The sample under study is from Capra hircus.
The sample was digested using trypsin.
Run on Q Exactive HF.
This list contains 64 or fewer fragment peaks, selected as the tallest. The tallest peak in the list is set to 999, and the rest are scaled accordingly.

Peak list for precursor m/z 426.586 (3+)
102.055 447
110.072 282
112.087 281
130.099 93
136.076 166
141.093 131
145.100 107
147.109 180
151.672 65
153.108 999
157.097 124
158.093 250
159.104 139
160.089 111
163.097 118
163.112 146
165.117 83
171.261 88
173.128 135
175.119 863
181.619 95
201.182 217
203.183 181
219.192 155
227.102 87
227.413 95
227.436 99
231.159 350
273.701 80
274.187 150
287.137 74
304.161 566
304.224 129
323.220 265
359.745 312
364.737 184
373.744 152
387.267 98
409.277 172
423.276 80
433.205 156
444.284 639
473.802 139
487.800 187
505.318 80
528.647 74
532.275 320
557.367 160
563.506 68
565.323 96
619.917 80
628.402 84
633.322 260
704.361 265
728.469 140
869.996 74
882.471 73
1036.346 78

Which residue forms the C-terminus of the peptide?
Arginine, R.

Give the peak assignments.
175.119 -> y1 +R, 304.161 -> y2 +E, 433.205 -> y3 +E, 532.275 -> y4 +V, 633.322 -> y5 +T, 704.361 -> y6 +A, 231.159 -> b1^2+ +(itraq8)-R, 323.220 -> b3^2+ +LA, 373.744 -> b4^2+ +T, 423.276 -> b5^2+ +V, 487.800 -> b6^2+ +E, 158.093 -> y1-NH3, 287.137 -> y2-NH3, 557.367 -> b2-NH3, 628.402 -> b3-NH3, 728.469 -> b4-H2O, 364.737 -> b4-H2O^2+, 102.055 -> imm(E), 112.087 -> imm(R-NH3)

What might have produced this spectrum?
  (itraq8)-RLATVEER, very high

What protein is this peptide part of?
SWI/SNF Subunit INI1 DNA binding domain-containing protein (A0A8C2RHM8), residues 255 to 262 (shared; other genes: 1).

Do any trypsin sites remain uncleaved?
Yes; the enzyme missed 1, after R1.